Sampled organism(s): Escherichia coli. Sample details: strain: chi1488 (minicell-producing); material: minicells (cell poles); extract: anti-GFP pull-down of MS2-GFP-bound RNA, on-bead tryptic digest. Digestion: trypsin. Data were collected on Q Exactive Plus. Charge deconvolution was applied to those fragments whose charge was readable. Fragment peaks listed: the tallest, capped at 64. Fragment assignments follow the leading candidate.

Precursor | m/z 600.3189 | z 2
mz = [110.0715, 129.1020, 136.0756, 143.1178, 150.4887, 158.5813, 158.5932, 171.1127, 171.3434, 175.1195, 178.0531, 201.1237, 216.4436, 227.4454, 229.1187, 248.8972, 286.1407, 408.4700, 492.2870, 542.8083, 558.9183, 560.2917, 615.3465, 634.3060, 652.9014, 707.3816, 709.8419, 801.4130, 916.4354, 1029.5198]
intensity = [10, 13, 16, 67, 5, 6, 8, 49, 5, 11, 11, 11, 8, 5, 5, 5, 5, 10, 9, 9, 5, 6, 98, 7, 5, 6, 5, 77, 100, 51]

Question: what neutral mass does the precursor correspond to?
Multiplying (m/z − 1.00728) by 2 gives a neutral mass of 1198.623 Da.

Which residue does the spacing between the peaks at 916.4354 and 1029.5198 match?
The interval measures 113.0844 and matches leucine or isoleucine (L/I), residue mass 113.0841.

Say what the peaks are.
{"y(8)": 916.4354, "y(5)": 615.3465, "y(7)": 801.4130, "a(2)": 143.1178, "y(9)": 1029.5198, "b(2)": 171.1127, "internal-ID-CO": 201.1237, "y(1)": 175.1195, "internal-ID": 229.1187, "internal-IDG": 286.1407}

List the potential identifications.
AVIDGEPITER
Conf.: 0.98

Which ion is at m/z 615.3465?
The ion at m/z 615.3465 is y(5), corresponding to the last 5 residues (PITER), charge 1+.

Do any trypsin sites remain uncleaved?
None present.

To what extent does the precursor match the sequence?
Taking 600.3170 as the calculated m/z, the error equals +3.2 ppm.